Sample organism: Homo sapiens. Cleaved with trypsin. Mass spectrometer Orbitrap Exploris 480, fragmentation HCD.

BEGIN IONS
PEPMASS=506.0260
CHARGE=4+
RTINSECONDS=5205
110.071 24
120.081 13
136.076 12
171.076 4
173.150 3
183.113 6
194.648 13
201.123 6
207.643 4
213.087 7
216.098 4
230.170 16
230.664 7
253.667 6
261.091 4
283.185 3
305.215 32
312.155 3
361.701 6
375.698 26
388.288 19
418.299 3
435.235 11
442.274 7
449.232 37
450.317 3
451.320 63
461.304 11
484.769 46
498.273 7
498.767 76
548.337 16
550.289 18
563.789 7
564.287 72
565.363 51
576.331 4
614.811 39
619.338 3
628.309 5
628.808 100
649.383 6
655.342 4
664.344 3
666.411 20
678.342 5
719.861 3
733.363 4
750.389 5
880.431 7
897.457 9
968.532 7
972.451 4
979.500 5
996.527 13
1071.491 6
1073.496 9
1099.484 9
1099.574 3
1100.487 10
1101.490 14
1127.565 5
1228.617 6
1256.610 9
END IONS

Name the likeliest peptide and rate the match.
[TMTpro]-RC[Carbamidomethyl]EFVMEVTNK[TMTpro], probability 99%

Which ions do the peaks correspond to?
- 628.808: b7++
- 498.767: b5++
- 564.287: b6++
- 451.320: y1
- 565.363: y2
- 449.232: b4++
- 305.215: cleaved tag
- 375.698: b3++
- 666.411: y3
- 548.337: y2-NH3
- 996.527: b5
- 120.081: imm. F
- 1256.610: b7
- 897.457: b4
- 968.532: a5
- 880.431: b4-NH3
- 1228.617: a7
- 649.383: y3-NH3
- 183.113: int. VT-H2O
- 201.123: int. VT
- 979.500: b5-NH3
- 678.342: b8++
- 1127.565: b6
- 750.389: b3
- 733.363: b3-NH3
- 261.091: int. ME
- 216.098: int. TN
- 719.861: b9-H2O++
- 283.185: y2++
- 1099.574: a6

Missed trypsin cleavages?
1 skipped, after R1.

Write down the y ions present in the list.
y1, y2 and y3.

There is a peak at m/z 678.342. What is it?
Assignment for m/z 678.342: b8++, i.e. the first 8 residues (RCEFVMEV), charge 2+.

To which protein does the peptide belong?
UTP--glucose-1-phosphate uridylyltransferase (UGP2, Q16851), residues 275 to 285.